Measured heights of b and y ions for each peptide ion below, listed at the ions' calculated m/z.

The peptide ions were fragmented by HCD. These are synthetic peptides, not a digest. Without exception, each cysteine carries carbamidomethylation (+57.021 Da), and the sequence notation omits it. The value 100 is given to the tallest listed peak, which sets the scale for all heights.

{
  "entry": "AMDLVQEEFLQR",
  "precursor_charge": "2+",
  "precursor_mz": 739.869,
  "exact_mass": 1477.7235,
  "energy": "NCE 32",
  "m_z": [175.119, 203.085, 303.178, 318.112, 416.262, 431.196, 530.264, 563.330, 658.323, 692.373, 787.365, 821.415, 949.474, 1048.542, 1161.626, 1276.653],
  "i": [14, 17, 12, 100, 11, 24, 6, 20, 1, 23, 1, 37, 91, 49, 10, 19],
  "assignment": ["y1", "b2", "y2", "b3", "y3", "b4", "b5", "y4", "b6", "y5", "b7", "y6", "y7", "y8", "y9", "y10"]
}

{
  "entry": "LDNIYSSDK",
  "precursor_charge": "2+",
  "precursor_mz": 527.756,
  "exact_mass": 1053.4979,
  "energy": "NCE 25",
  "m_z": [147.113, 229.118, 262.140, 343.161, 349.172, 413.701, 436.204, 456.245, 599.267, 619.309, 712.351, 826.394, 941.421],
  "i": [4, 45, 3, 43, 8, 4, 28, 13, 100, 3, 24, 73, 52],
  "assignment": ["y1", "b2", "y2", "b3", "y3", "y7++", "y4", "b4", "y5", "b5", "y6", "y7", "y8"]
}

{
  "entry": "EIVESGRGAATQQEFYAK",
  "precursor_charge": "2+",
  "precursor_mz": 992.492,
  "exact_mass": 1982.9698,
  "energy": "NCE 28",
  "m_z": [147.113, 218.150, 243.134, 342.202, 381.213, 528.282, 657.324, 664.334, 728.855, 757.373, 771.400, 785.383, 802.389, 821.895, 871.429, 883.921, 899.458, 919.439, 927.971, 970.495, 1014.489, 1071.543, 1085.526, 1199.601, 1213.585, 1327.660, 1456.703, 1603.771, 1766.834],
  "i": [38, 92, 31, 8, 100, 88, 38, 31, 88, 62, 27, 15, 62, 27, 65, 35, 38, 27, 27, 65, 15, 27, 12, 46, 31, 15, 58, 42, 27],
  "assignment": ["y1", "y2", "b2", "b3", "y3", "y4", "y5", "b13++", "b14++", "y14++", "b7", "y6", "b15++", "y15++", "y16++", "b16++", "b9", "b17++", "y17++", "b10", "y8", "b11", "y9", "b12", "y11", "b13", "b14", "b15", "b16"]
}

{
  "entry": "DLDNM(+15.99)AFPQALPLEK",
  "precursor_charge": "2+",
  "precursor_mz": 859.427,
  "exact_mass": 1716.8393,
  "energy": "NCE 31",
  "m_z": [147.113, 229.118, 276.155, 344.145, 389.239, 448.266, 458.188, 486.292, 557.319, 599.376, 605.224, 670.413, 676.261, 798.472, 823.329, 895.525, 1042.593, 1113.630, 1119.478, 1260.666],
  "i": [3, 6, 10, 4, 4, 3, 4, 100, 4, 12, 10, 9, 6, 2, 5, 88, 21, 15, 1, 2],
  "assignment": ["y1", "b2", "y2", "b3", "y3", "y8++", "b4", "y4", "y10++", "y5", "b5", "y6", "b6", "y7", "b7", "y8", "y9", "y10", "b10", "y11"]
}

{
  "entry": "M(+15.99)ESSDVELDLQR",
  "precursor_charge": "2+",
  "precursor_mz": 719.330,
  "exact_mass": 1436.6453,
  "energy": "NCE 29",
  "m_z": [175.119, 277.085, 303.178, 364.117, 416.262, 451.149, 531.289, 566.176, 644.373, 665.245, 773.415, 794.287, 872.484, 907.371, 987.511, 1022.398, 1074.543, 1161.575, 1290.617],
  "i": [14, 68, 12, 22, 37, 2, 34, 15, 44, 5, 81, 3, 45, 1, 37, 1, 65, 100, 13],
  "assignment": ["y1", "b2", "y2", "b3", "y3", "b4", "y4", "b5", "y5", "b6", "y6", "b7", "y7", "b8", "y8", "b9", "y9", "y10", "y11"]
}

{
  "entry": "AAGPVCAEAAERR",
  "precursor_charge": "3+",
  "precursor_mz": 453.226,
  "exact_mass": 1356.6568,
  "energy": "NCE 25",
  "m_z": [143.081, 200.103, 331.220, 401.712, 481.727, 531.261, 579.788, 608.299, 643.817],
  "i": [9, 3, 1, 3, 18, 14, 23, 100, 18],
  "assignment": ["b2", "b3", "y2", "y7++", "y8++", "y9++", "y10++", "y11++", "y12++"]
}

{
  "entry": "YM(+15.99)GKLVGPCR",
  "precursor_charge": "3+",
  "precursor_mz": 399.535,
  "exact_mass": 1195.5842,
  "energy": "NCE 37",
  "m_z": [175.119, 216.605, 245.116, 311.106, 335.150, 368.127, 432.202, 489.224, 496.222, 588.292, 609.307, 701.376, 829.471, 886.493],
  "i": [25, 14, 3, 8, 21, 3, 28, 100, 1, 49, 3, 35, 3, 3],
  "assignment": ["y1", "y3++", "y4++", "b2", "y2", "b3", "y3", "y4", "b4", "y5", "b5", "y6", "y7", "y8"]
}